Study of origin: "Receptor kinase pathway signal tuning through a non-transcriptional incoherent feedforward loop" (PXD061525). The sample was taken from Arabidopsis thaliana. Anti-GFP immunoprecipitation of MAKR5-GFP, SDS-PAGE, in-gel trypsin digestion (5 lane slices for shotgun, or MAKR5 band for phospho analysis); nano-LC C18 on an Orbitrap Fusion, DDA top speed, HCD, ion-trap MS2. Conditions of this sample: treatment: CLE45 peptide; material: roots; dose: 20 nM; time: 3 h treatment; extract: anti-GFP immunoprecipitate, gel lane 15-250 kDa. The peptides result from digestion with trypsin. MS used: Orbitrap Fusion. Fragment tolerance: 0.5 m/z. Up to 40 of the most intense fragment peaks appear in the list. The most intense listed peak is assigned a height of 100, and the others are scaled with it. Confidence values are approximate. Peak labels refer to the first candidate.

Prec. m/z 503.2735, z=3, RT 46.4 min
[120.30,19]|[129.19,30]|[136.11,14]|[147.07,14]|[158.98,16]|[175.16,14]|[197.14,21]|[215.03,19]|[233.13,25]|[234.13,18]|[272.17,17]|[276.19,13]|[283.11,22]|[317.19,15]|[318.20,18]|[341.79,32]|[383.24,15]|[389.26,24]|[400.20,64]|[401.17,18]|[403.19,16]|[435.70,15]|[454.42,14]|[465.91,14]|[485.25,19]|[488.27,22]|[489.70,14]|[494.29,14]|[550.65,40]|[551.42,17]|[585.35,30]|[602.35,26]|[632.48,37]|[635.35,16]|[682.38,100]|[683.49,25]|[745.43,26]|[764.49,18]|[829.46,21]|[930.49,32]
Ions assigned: 175.16 y1 +R, 400.20 y4 +PAG, 585.35 y6 +GK, 682.38 y7 +P, 341.79 y7^2+, 829.46 y8 +F, 930.49 y9 +T, 465.91 y9^2+, 550.65 y11^2+ +GI, 632.48 y12^2+ +Y, 454.42 y13^3+ +P, 136.11 Y immonium, 401.17 y4 isotope, 683.49 y7 isotope
Top candidate: FPYGITFPGKPAGR (0.99)
Modifications: none
Theoretical neutral mass: 1506.7983 Da
Matched intensity: 48%
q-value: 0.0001
Observed mass: 1506.799 Da